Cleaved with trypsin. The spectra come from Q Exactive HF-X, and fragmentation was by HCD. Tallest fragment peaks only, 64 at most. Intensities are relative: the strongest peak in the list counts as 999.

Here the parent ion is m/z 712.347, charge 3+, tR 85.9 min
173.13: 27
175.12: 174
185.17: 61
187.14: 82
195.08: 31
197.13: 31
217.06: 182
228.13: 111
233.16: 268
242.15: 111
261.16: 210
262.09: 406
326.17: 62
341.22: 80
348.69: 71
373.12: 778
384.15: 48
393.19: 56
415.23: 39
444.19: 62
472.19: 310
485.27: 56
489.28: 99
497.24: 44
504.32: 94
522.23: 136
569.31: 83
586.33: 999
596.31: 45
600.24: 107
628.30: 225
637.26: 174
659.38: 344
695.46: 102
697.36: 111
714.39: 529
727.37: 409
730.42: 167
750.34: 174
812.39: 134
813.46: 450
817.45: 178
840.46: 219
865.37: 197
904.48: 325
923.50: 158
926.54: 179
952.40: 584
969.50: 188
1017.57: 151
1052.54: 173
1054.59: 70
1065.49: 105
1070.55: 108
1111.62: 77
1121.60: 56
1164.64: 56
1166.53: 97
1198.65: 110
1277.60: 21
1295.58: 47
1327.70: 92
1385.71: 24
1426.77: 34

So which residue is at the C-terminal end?
Residue: arginine (R).

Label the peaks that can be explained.
175.12 is y1; 393.19 is y3; 522.23 is y4; 628.30 is b6; 637.26 is y5; 727.37 is b7; 750.34 is y6; 840.46 is b8; 865.37 is y7; 952.40 is y8; 969.50 is b9; 1052.54 is b10-H2O; 1065.49 is y9; 1070.55 is b10; 1166.53 is y10; 1295.58 is y11

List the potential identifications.
#1 GRAVEDVLETLSDIDEMSR: 99%

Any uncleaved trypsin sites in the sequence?
Count: 1. Location: after R2.

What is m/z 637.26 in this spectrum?
Ion y5 is the peak at m/z 637.26: the last 5 residues (DEMSR), charge 1+.